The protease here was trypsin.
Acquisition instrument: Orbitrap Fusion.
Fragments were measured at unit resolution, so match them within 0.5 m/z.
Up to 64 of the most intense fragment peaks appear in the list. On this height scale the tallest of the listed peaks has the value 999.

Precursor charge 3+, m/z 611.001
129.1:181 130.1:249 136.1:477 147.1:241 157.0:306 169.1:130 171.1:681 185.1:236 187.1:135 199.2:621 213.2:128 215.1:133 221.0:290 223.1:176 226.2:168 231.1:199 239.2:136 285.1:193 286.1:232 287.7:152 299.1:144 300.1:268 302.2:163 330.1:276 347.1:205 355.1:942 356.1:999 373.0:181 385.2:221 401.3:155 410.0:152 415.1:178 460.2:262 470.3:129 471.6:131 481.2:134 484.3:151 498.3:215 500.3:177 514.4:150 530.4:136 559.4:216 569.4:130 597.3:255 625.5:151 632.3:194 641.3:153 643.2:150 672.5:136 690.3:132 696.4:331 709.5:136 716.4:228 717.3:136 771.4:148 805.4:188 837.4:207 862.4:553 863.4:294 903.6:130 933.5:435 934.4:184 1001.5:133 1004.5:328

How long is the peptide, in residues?
The peptide is 18 residues long.

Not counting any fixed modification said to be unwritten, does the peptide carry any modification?
Negative.

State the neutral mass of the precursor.
(m/z − 1.00728) × 3 = 1829.981 Da.

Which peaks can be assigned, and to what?
147.1  y1 +K
347.1  y3 +AE
460.2  y4 +L
690.3  y6 +TE
805.4  y7 +D
862.4  y8 +G
933.5  y9 +A
1004.5  y10 +A
559.4  y11²⁺ +L
199.2  b2 +VV
500.3  b5 +MVA
129.1  y1-H2O
130.1  y1-NH3
696.4  b7-H2O
171.1  a2
302.2  a3
401.3  a4
863.4  y8 13C
934.4  y9 13C

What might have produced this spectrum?
VVMVALTLAAGDTELAEK, 99%

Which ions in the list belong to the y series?
y1, y3, y4, y6, y7, y8, y9, y10 and y11.